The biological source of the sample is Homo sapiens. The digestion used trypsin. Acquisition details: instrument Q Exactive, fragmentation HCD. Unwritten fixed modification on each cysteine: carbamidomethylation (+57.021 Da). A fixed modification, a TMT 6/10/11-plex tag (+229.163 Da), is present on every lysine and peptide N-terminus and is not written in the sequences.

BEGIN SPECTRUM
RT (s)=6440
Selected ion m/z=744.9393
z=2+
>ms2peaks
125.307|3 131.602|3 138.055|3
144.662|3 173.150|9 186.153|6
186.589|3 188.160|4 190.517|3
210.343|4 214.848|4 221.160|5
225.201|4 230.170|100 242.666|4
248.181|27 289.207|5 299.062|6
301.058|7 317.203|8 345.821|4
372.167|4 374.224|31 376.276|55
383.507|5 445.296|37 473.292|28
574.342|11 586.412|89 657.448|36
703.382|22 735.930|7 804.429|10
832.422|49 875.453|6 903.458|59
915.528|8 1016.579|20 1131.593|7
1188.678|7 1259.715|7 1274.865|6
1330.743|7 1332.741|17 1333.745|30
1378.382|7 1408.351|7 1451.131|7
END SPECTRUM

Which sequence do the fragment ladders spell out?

The precursor ion (m/z 744.9393, charge 2+) has a neutral mass of 1487.864 Da.

Series: y; read from: C-terminus; start: water plus a proton (19.018):
y1 376.276: +357.258 = K(+229.16)
y3 586.412: +210.136 = a gap (could be L/I + P, in either order)
y4 657.448: +71.036 = A
y6 915.528: +258.080 = a gap consistent with E + E
y7 1016.579: +101.051 = T
Mass difference, last y ion to MH+: 472.29 = a gap (could be R + S, after taking off the terminal +229.16, in either order)

b series, N-terminal residue first, counted from a proton (1.007):
b1 317.203: +316.196 = S with the terminal +229.16
b2 374.224: +57.021 = G
b3 473.292: +99.068 = V
b4 574.342: +101.050 = T
b5 703.382: +129.040 = E
b6 832.422: +129.040 = E
b7 903.458: +71.036 = A
Step from the last b ion to MH+ less water: 567.40 = a gap of unknown composition

Sequence with mass gaps: SGVTEEA{210.136}K.

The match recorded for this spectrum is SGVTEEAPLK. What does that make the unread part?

Gap 210.136 -> PL (210.137)
Total: 1487.860 Da calculated, 1487.864 Da from the precursor.

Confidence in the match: 99%
Explained peaks: y1 at 376.276, y3 at 586.412, y4 at 657.448, y6 at 915.528, y7 at 1016.579, b1 at 317.203, b2 at 374.224, b3 at 473.292, b4 at 574.342, b5 at 703.382, b6 at 832.422, b7 at 903.458, a1 at 289.207, a3 at 445.296, a6 at 804.429, precursor-H2O++ at 735.930, intact tag at 230.170